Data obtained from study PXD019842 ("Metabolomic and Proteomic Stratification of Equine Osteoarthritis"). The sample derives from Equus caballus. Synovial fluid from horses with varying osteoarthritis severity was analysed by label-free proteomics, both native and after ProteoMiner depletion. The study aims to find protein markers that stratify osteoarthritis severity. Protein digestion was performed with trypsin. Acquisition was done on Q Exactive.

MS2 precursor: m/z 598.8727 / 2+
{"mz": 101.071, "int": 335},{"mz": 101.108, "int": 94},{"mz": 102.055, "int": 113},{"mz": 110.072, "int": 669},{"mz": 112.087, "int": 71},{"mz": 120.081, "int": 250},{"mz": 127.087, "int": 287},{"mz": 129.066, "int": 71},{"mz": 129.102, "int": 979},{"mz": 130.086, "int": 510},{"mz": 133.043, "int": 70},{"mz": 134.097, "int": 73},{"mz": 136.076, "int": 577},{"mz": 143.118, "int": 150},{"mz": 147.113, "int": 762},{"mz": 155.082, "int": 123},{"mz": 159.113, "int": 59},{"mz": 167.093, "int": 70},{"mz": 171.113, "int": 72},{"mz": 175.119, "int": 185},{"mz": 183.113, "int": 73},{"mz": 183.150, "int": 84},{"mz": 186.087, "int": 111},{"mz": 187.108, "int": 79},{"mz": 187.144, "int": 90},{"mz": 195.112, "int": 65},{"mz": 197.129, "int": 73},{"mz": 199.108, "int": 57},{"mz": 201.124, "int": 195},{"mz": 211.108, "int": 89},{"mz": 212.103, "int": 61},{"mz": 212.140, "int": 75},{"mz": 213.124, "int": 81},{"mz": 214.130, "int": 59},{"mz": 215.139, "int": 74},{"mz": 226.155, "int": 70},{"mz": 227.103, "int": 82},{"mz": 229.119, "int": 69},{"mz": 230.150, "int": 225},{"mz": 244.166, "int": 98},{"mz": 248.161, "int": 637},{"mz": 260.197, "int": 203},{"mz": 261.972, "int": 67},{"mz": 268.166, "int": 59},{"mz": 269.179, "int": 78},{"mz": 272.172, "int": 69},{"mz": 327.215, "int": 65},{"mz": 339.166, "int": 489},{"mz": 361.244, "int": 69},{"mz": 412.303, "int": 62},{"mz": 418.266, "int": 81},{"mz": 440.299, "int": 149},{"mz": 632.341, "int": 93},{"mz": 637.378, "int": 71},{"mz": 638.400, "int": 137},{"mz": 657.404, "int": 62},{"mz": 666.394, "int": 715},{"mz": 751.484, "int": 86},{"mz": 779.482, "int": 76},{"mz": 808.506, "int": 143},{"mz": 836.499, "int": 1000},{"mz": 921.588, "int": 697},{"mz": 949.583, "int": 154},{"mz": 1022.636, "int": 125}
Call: (+57.02)-RILPELGITK
P(correct): 0.85
Other contenders: other (prob. 0.15)
Modifications: carbamidomethylation on the N-terminus | Theoretical neutral mass: 1195.7289 Da | Bonds covered: 8 of 9 | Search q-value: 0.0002 | Source protein: Serpin family A member 1 (SERPINA1, A0A5F5PRE7) | Protein positions: 328-337 | Taxon: Equus caballus
Ions assigned:
101.108: imm(K)
102.055: imm(E)
112.087: imm(R-NH3)
129.102: y1-H2O
130.086: y1-NH3
147.113: y1
214.130: b1
230.150: y2-H2O
248.161: y2
327.215: b2
361.244: y3
412.303: a3
418.266: y4
440.299: b3
638.400: a5
666.394: b5
751.484: a6
779.482: b6
808.506: a7
836.499: b7
921.588: a8
949.583: b8